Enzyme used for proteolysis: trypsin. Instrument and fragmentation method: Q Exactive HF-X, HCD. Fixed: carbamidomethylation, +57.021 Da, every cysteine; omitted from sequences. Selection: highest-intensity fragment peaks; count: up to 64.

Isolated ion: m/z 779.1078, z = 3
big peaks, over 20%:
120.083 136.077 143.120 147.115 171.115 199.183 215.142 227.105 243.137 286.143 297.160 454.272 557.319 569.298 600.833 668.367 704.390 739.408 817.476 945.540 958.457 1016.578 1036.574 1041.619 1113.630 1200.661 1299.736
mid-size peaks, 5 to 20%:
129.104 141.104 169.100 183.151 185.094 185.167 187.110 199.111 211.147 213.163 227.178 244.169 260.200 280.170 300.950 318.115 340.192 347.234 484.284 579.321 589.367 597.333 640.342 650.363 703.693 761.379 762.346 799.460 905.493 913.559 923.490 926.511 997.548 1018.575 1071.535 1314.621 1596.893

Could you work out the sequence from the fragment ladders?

The neutral mass is 2334.302 Da for the 3+ precursor at m/z 779.1078.

y series, read from the C-terminus, starting from water plus a proton (19.018):
y1 147.115: +128.097 = K
y2 260.200: +113.085 = L/I
y3 347.234: +87.034 = S
y5 589.367: +242.133 = a gap, perhaps E + L/I, or K + N
y6 704.390: +115.023 = D
y7 817.476: +113.086 = L/I
y8 945.540: +128.064 = Q
y9 1016.578: +71.038 = A
y10 1113.630: +97.052 = P
y11 1200.661: +87.031 = S
y12 1299.736: +99.075 = V
y(n) 1596.893: +297.157 = a gap, left open
Subtract the last y ion from the whole peptide (MH+): 738.42 = a gap, left open

With a proton (1.007) as the starting point, the b ladder from the N-terminus reads:
b2 171.115: +170.108 = a gap, perhaps A + V, or G + L/I
b3 286.143: +115.028 = D
b(n) 597.333: +311.190 = a gap, left open
b(n) 668.367: +71.034 = A
b(n) 739.408: +71.041 = A
b(n) 923.490: +184.082 = a gap, perhaps P + S
b(n) 1036.574: +113.084 = L/I

Combined: {170.108}D{311.190}AA{184.082}LVSPAQLD{242.133}SLK. These steps give only the mass of each gap. L stands for leucine or isoleucine, which have the same mass.

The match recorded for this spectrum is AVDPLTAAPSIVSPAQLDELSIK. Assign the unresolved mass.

Gap 170.108 -> AV (170.106)
Gap 311.190 -> PLT (311.185)
Gap 184.082 -> PS (184.085)
Gap 242.133 -> EL (242.127)
The peptide's calculated mass is 2334.268 Da.

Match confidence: firm, 99%
Peaks accounted for:
129.104  y1-18
141.104  int AP-28
143.120  a2
147.115  y1
169.100  int AP
171.115  b2
183.151  int PL-28
185.094  int PS
185.167  int IV-28
187.110  int VS
211.147  int PL
213.163  int IV
215.142  int LT
243.137  int EL
260.200  y2
286.143  b3
297.160  int PAQ
347.234  y3
454.272  int PLTAA
484.284  int PSIVS
557.319  y10(2+)
579.321  b6-18
589.367  y5
597.333  b6
600.833  y11(2+)
650.363  y12(2+)
668.367  b7
704.390  y6
739.408  b8
799.460  y7-18
817.476  y7
905.493  b10-18
923.490  b10
945.540  y8
1016.578  y9
1018.575  b11-18
1036.574  b11
1113.630  y10
1200.661  y11
1299.736  y12
1596.893  y15